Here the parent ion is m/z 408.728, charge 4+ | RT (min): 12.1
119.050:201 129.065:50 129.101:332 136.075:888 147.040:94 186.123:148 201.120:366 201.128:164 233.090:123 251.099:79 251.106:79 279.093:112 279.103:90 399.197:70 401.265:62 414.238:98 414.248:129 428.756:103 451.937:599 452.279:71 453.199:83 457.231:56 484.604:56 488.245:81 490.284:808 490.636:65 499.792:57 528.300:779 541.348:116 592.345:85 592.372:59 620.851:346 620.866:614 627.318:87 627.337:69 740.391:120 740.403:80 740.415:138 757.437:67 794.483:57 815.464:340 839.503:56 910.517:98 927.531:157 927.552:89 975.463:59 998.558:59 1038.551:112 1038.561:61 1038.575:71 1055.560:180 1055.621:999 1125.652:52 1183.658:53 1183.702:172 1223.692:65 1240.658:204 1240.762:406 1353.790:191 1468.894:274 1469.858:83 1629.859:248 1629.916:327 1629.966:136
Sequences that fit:
  YDLGKGAAVIRSREP [secure]
Modified residues: none
Elemental formula: C71H118N22O22
Theoretical neutral mass: 1630.8791 Da
Explained intensity: 55%
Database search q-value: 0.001
Organism: Homo sapiens
Observed mass: 1630.883 Da
Residues the ladder does not order: I10-R11, S12-P15
Peak identities: 129.065 = int. GA; 136.075 = immonium Y; 186.123 = int. GK; 251.106 = a2; 279.093 = b2; 414.238 = y12 3+; 428.756 = y7 2+; 451.937 = y13 3+; 452.279 = y13 3+ 13C; 488.245 = y4; 490.284 = y14 3+; 499.792 = y9 2+; 528.300 = y10 2+; 592.345 = y11 2+; 620.866 = y12 2+; 627.318 = y5-NH3; 740.403 = y6-NH3; 757.437 = y6; 839.503 = y7-NH3; 910.517 = y8-NH3; 927.531 = y8; 998.558 = y9; 1038.575 = y10-NH3; 1055.621 = y10; 1183.702 = y11; 1223.692 = y12-NH3; 1353.790 = y13

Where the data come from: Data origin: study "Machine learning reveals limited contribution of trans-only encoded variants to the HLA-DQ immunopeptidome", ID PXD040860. Species sampled: Homo sapiens. Experimental condition: run type: fraction series; strain: IHW09013; material: HLA-homozygous B lymphoblastoid cells; medium: RPMI with 15% fetal bovine serum and sodium pyruvate; extract: HLA-DQ-bound peptides (SPVL3 antibody affinity eluate); fraction: RP-HPLC fraction 19. No protease digestion was performed before the peptides were measured. Tandem mass spectra were obtained on TripleTOF 5600.